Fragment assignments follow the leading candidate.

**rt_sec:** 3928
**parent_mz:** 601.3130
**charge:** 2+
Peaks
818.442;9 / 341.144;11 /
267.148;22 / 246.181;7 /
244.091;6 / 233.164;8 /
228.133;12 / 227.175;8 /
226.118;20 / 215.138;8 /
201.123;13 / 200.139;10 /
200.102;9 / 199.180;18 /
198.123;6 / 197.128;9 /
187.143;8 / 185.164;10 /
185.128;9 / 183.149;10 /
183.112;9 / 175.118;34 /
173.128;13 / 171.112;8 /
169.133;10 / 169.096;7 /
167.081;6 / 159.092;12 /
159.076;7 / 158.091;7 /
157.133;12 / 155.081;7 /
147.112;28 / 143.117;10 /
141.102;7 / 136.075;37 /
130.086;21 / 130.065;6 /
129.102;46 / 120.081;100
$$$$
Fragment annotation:
y1 +K: 147.11
y2 +V: 246.18
y7: 818.44
b2 +AS: 159.08
y1-18: 129.10
y1-17: 130.09
a3: 228.13
What it could be: {"ASPQDVINMVK": 0.90}
Chemical formula: C51H88N14O17S; Calculated mass: 1200.6173 Da; Mass error: -4.8 ppm; Explained intensity: 22%; Cleavages seen: 4 of 10; Measured neutral mass: 1200.611 Da; Residues whose order the peaks leave open: A1-S2, P3-Q4, D5-M9

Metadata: Experimental condition: organism: wastewater treatment plant microbial community; extract: total protein, tryptic peptides. Protein digestion was performed with trypsin. Instrument and fragmentation method: Q Exactive Plus, HCD.